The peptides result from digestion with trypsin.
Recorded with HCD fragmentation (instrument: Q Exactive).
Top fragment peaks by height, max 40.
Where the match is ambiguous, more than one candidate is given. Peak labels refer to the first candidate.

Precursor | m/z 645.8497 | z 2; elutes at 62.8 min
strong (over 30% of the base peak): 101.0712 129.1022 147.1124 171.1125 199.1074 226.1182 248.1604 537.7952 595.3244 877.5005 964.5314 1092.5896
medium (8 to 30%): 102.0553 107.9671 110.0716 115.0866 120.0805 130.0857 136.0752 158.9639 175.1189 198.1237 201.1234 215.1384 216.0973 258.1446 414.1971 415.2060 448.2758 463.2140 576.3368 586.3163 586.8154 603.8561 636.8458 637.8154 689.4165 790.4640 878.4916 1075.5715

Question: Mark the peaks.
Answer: 147.1124 y1+ | 248.1604 y2+ | 448.2758 y4+ | 576.3368 y5+ | 689.4165 y6+ | 790.4640 y7+ | 877.5005 y8+ | 964.5314 y9+ | 1092.5896 y10+ | 595.3244 y11++ | 199.1074 b2+ | 414.1971 b4+ | 129.1022 y1-H2O+ | 130.0857 y1-NH3+ | 1075.5715 y10-NH3+ | 537.7952 y10-H2O++ | 586.3163 y11-H2O++ | 586.8154 y11-NH3++ | 171.1125 a2+ | 636.8458 precursor-H2O++ | 198.1237 int. PQ-CO | 201.1234 int. SI | 215.1384 int. TL | 216.0973 int. QS | 226.1182 int. PQ | 101.0712 imm. Q

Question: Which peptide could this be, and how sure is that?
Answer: TPQSSTLQSITK (99%)